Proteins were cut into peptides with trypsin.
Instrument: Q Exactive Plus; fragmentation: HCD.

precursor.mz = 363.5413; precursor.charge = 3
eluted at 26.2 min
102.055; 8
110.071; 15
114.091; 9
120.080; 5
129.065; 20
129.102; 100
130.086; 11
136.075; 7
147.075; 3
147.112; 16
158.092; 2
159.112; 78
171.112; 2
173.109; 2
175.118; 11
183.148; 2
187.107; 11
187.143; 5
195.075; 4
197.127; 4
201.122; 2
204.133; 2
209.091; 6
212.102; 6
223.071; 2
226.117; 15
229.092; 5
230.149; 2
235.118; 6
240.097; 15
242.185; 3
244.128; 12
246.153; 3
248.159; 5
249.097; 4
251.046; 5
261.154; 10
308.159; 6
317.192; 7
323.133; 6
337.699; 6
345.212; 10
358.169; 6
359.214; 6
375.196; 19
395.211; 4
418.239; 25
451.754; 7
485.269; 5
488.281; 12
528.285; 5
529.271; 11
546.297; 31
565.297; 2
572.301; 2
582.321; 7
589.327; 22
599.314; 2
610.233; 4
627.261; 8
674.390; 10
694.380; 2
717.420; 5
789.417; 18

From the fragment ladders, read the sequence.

The neutral mass of the precursor (m/z 363.5413, 3+) is 1087.602 Da.

y series, read from the C-terminus, starting from water plus a proton (19.018):
y1 175.118: +156.100 = R
y2 246.153: +71.035 = A
y3 317.192: +71.039 = A
y4 418.239: +101.047 = T
y5 546.297: +128.058 = Q
y6 674.390: +128.093 = K
y7 789.417: +115.027 = D
MH+ minus the last y ion: 299.19 = a gap that this step does not resolve

So far the sequence reads [299.19]DKQTAAR, with masses in place of the unread parts.

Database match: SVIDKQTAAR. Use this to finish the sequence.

- SVI: calculated 299.185, observed 299.19
Whole peptide: calculated 1087.599 Da, measured 1087.602.

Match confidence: 99%
Peak labels: 158.092 y1-17 | 159.112 a2 | 175.118 y1 | 187.107 b2 | 226.117 internal-TAA-18 | 244.128 internal-TAA | 246.153 y2 | 317.192 y3 | 337.699 y6^2 | 395.211 y7^2 | 418.239 y4 | 451.754 y8^2 | 485.269 internal-IDKQ | 528.285 y5-18 | 529.271 y5-17 | 546.297 y5 | 674.390 y6 | 789.417 y7